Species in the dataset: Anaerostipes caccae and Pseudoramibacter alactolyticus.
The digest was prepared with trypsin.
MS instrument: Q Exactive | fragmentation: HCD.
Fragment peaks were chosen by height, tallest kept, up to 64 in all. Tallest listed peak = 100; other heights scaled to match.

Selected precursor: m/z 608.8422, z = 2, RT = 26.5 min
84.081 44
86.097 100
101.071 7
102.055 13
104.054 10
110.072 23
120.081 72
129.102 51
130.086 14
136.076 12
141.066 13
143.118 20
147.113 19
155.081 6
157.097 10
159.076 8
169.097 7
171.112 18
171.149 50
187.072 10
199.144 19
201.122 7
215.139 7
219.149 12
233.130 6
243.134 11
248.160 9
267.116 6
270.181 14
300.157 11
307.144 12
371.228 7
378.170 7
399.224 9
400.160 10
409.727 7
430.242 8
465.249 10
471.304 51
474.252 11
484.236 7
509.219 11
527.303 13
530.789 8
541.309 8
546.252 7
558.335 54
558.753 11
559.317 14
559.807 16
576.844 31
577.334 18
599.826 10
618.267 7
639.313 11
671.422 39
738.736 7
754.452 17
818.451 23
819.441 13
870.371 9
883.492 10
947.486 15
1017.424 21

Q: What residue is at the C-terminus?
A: Lysine, symbol K.

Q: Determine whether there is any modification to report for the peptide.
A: Yes (oxidation on M5).

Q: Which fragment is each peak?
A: 147.113 -> y1, 471.304 -> y4, 558.335 -> y5, 671.422 -> y6, 818.451 -> y7, 409.727 -> y7++, 947.486 -> y8, 474.252 -> y8++, 530.789 -> y9++, 157.097 -> b2, 270.181 -> b3, 399.224 -> b4, 546.252 -> b5, 130.086 -> y1-NH3, 541.309 -> y5-NH3, 754.452 -> y7-CH4SO, 883.492 -> y8-CH4SO, 465.249 -> y8-H2O++, 129.102 -> a2, 371.228 -> a4, 599.826 -> parent-H2O++, 143.118 -> internal GL-CO, 169.097 -> internal PA, 171.112 -> internal GL, 201.122 -> internal LS, 215.139 -> internal LE-CO, 243.134 -> internal LE, 300.157 -> internal GLE, 84.081 -> imm K-NH3, 86.097 -> imm L/I, 102.055 -> imm E, 104.054 -> imm M

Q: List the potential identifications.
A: VGLEM[+15.9949]LSPARK [0.99]

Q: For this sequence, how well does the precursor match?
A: Calculated m/z: 608.8395; error: +4.4 ppm.

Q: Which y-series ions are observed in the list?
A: y1, y4, y5, y6, y7, y8 and y9.

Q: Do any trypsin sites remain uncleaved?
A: n = 1; after R10.

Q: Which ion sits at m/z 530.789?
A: The ion y9++ gives the peak at m/z 530.789; it corresponds to the last 9 residues (LEMLSPARK), charge 2+.